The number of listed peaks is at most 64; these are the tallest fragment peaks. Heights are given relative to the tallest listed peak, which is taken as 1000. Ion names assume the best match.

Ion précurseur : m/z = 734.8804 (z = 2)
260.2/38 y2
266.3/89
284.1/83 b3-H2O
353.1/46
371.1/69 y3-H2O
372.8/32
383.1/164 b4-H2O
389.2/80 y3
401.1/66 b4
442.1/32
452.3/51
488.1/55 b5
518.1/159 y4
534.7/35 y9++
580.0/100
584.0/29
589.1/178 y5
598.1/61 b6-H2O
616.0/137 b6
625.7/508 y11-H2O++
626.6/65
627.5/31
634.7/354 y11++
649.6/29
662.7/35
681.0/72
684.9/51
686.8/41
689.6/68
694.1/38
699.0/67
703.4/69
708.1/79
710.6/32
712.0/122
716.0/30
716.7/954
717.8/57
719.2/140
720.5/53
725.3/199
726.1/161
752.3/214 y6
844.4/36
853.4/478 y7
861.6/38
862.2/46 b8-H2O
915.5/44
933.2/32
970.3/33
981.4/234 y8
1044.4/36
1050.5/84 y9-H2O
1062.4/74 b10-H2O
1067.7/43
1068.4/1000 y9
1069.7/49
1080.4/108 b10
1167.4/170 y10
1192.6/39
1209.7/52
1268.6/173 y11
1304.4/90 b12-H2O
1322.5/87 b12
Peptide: VTTVSQTYAEEIK
Chance of being right: 99%
Monoisotopic mass: 1467.7457 Da
Explained intensity: 60%
Order not shown by the fragments: V1-T2

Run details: Peptides were generated by digestion with trypsin. MS2 spectra: CID, acquired on Orbitrap Fusion Lumos. MS2 resolution: low (0.5 m/z tolerance).